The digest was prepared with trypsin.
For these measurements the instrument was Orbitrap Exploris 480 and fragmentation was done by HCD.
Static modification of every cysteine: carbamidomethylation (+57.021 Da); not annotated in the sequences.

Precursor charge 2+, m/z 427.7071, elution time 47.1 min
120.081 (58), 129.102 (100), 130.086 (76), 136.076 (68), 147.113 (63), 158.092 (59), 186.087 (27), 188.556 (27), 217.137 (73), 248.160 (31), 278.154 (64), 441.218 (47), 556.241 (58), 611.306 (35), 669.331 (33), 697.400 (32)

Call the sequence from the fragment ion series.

Precursor (2+) at m/z 427.7071: neutral mass 853.400 Da.

With water plus a proton (19.018) as the starting point, the y ladder from the C-terminus reads:
y1 147.113: +128.095 = K
y2 278.154: +131.041 = M
y3 441.218: +163.064 = Y
y4 556.241: +115.023 = D
y5 669.331: +113.090 = L/I
Intact peptide (MH+) less the final y ion: 185.08 = possibly A + N, or G + Q (order not shown)

Reading, N- to C-terminus: <185.08>LDYMK (unresolved stretches are given as masses). Each L may be isoleucine.

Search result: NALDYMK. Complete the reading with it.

185.08 = NA (calculated 185.080)
Whole peptide: calculated 853.400 Da, measured 853.400.

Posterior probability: 99%
What each peak is: 147.113 -> y1; 278.154 -> y2; 441.218 -> y3; 556.241 -> y4; 669.331 -> y5; 186.087 -> b2; 129.102 -> y1-H2O; 130.086 -> y1-NH3; 158.092 -> a2; 136.076 -> immonium Y